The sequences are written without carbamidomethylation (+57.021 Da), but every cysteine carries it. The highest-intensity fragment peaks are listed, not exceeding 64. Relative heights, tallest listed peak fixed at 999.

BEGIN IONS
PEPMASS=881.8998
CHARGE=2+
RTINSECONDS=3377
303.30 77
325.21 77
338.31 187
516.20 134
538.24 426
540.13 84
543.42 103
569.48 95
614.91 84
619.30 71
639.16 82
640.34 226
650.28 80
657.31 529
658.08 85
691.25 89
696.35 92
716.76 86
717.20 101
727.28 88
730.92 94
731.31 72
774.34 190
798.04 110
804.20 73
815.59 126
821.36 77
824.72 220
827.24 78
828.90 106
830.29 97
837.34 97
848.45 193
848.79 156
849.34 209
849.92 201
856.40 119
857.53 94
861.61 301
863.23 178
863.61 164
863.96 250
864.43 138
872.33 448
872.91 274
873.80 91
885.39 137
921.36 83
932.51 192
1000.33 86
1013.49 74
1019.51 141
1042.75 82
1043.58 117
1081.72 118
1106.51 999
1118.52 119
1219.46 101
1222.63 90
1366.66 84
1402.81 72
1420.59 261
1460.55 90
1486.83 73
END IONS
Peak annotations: 1106.51: y10, 657.31: b6, 861.61: y7, 872.91: precursor-H2O^2, 1420.59: y13, 640.34: b6-NH3, 932.51: y8, 774.34: y6, 1019.51: y9, 885.39: b9-NH3, 516.20: y4 or a5, 1118.52: b11, 1219.46: y11 or a12, 1460.55: b14, 727.28: b7-NH3, 325.21: b3-H2O, 303.30: y2, 1402.81: y13-H2O
Possible identities:
1. NPMSNISSASEENVQR: 0.99
PTMs: none | Chemical formula: C69H115N23O29S | Mass error: -5.7 ppm | Cleavages seen: 8 of 15 | Taxon: Prymnesium parvum | Observed mass: 1761.785 Da

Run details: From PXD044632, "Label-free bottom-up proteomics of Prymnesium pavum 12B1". Taxon: Prymnesium parvum. The sample: strain: 12B1; material: lyophilized cell pellet; extract: tryptic peptides (urea/SDS lysate). Peptides were produced with trypsin as the protease. Recorded with CID fragmentation (instrument: Orbitrap Fusion). Fragment m/z values are accurate only to about 0.5.